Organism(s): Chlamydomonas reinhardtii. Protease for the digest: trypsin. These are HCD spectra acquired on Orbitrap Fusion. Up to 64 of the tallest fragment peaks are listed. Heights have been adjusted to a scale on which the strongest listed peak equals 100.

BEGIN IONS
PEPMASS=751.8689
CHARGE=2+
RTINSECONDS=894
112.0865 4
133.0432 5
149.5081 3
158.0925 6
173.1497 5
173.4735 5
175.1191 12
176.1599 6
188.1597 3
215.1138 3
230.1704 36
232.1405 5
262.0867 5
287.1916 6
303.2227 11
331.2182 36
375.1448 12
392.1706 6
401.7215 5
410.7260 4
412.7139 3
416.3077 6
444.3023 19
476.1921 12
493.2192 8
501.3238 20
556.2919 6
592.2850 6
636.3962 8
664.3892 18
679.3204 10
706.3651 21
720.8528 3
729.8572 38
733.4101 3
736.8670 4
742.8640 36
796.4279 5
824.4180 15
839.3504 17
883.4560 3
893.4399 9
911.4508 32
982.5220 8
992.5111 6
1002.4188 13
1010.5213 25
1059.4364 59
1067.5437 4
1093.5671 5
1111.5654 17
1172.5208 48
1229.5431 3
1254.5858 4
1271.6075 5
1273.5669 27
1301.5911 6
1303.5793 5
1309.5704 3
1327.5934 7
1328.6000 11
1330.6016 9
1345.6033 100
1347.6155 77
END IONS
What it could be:
1. [+229.1629]-TLGYC[+57.0215]SVTC[+57.0215]GR: 99%
Modifications: a TMT 6/10/11-plex tag on the N-terminus, carbamidomethylation on C5 and carbamidomethylation on C9
Error: +0.8 ppm
Share of listed intensity explained: 59%
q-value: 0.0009
Residues whose order the peaks leave open: none
Fragment matches:
  112.0865 R-NH3 immonium
  133.0432 C(cam) immonium
  158.0925 y(1)-NH3
  175.1191 y(1)
  215.1138 y(2)-NH3
  230.1704 intact tag
  232.1405 y(2)
  262.0867 int. TC[+57.0215]
  303.2227 a(1)
  331.2182 b(1)
  375.1448 y(3)-NH3
  392.1706 y(3)
  416.3077 a(2)
  444.3023 b(2)
  476.1921 y(4)-NH3
  493.2192 y(4)
  501.3238 b(3)
  592.2850 y(5)
  636.3962 a(4)
  664.3892 b(4)
  679.3204 y(6)
  742.8640 precursor-H2O 2+
  796.4279 a(5)
  824.4180 b(5)
  839.3504 y(7)
  883.4560 a(6)
  893.4399 b(6)-H2O
  911.4508 b(6)
  982.5220 a(7)
  992.5111 b(7)-H2O
  1002.4188 y(8)
  1010.5213 b(7)
  1059.4364 y(9)
  1111.5654 b(8)
  1172.5208 y(10)
  1271.6075 b(9)